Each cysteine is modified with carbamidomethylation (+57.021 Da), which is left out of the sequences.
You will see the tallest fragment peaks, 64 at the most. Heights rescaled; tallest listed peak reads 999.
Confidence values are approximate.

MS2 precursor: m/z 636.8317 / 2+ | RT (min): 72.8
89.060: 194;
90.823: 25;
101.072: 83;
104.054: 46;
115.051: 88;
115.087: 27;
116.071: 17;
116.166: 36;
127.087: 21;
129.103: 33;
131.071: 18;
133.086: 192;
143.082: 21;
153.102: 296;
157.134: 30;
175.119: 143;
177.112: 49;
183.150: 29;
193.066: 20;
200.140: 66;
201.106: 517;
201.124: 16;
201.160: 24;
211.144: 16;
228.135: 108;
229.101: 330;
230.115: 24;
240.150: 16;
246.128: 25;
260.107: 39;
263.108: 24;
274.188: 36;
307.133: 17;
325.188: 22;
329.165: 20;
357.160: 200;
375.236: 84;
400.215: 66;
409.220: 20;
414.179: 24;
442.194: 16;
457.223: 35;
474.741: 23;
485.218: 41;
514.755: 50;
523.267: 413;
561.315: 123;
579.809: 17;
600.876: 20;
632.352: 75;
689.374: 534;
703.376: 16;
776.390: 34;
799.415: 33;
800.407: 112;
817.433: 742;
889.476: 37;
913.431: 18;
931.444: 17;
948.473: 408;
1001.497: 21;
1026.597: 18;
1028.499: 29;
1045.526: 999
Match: [+43.0058]-AIPMQGAWTVR, probability 0.85
Calculated mass: 1271.6445 Da
Mass error: +3.4 ppm
Cleavages seen: 10 of 10
Source protein: Uncharacterized protein (NITINOP_1582, A0A0S4KTC6)
Neutral mass: 1271.649 Da
Identified fragments:
89.060: 194 "unknown";
90.823: 25 "unknown";
101.072: 83 "immonium Q";
104.054: 46 "immonium M";
115.051: 88 "b1";
115.087: 27 "unknown";
116.071: 17 "unknown";
116.166: 36 "unknown";
127.087: 21 "unknown";
129.103: 33 "unknown";
131.071: 18 "unknown";
133.086: 192 "unknown";
143.082: 21 "unknown";
153.102: 296 "unknown";
157.134: 30 "unknown";
175.119: 143 "y1";
177.112: 49 "unknown";
183.150: 29 "int(IP-CO)";
193.066: 20 "unknown";
200.140: 66 "a2";
201.106: 517 "int(PM-CO)";
201.124: 16 "int(TV)";
201.160: 24 "unknown";
211.144: 16 "int(IP)";
228.135: 108 "b2";
229.101: 330 "int(PM)";
230.115: 24 "unknown";
240.150: 16 "unknown";
246.128: 25 "unknown";
260.107: 39 "int(MQ)";
263.108: 24 "unknown";
274.188: 36 "y2";
307.133: 17 "unknown";
325.188: 22 "b3";
329.165: 20 "unknown";
357.160: 200 "int(PMQ)";
375.236: 84 "y3";
400.215: 66 "y7-H2O²⁺";
409.220: 20 "y7²⁺";
414.179: 24 "int(PMQG)";
442.194: 16 "unknown";
457.223: 35 "unknown";
474.741: 23 "y8²⁺";
485.218: 41 "int(PMQGA)";
514.755: 50 "y9-NH3²⁺";
523.267: 413 "y9²⁺";
561.315: 123 "y4";
579.809: 17 "y10²⁺";
600.876: 20 "unknown";
632.352: 75 "y5";
689.374: 534 "y6";
703.376: 16 "unknown";
776.390: 34 "unknown";
799.415: 33 "y7-H2O";
800.407: 112 "y7-NH3";
817.433: 742 "y7";
889.476: 37 "unknown";
913.431: 18 "unknown";
931.444: 17 "y8-NH3";
948.473: 408 "y8";
1001.497: 21 "unknown";
1026.597: 18 "unknown";
1028.499: 29 "y9-NH3";
1045.526: 999 "y9"

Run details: Species sampled: Candidatus Nitrospira inopinata. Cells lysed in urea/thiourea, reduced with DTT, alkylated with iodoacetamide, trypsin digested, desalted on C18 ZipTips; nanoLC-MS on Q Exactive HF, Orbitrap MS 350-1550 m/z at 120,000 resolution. Digest: trypsin. Fragmentation: HCD; instrument: Q Exactive HF.